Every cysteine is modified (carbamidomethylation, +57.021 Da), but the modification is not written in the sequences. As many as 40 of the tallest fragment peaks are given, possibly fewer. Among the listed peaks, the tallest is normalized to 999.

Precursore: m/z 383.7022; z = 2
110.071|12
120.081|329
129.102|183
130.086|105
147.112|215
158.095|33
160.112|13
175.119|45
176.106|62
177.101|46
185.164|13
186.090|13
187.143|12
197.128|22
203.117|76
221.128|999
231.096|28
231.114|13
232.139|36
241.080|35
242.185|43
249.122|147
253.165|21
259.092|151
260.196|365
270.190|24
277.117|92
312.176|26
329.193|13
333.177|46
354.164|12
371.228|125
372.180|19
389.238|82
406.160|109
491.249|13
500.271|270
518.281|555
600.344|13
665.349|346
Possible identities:
* TFEELK 80%
* TFEEIK 20%
Ion assignments (best match):
  221.128 a2
  518.281 y4
  260.196 y2
  665.349 y5
  120.081 F immonium
  500.271 y4-18
  147.112 y1
  129.102 y1-18
  259.092 internal-EE
  249.122 b2
  371.228 y3-18
  406.160 internal-FEE
  130.086 y1-17
  277.117 internal-FE
  389.238 y3
  333.177 y5^2
  242.185 y2-18
  241.080 internal-EE-18
  231.096 internal-EE-28
  231.114 b2-18

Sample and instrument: Organism: Homo sapiens. Proteolytic enzyme: trypsin. Fragmentation used: HCD.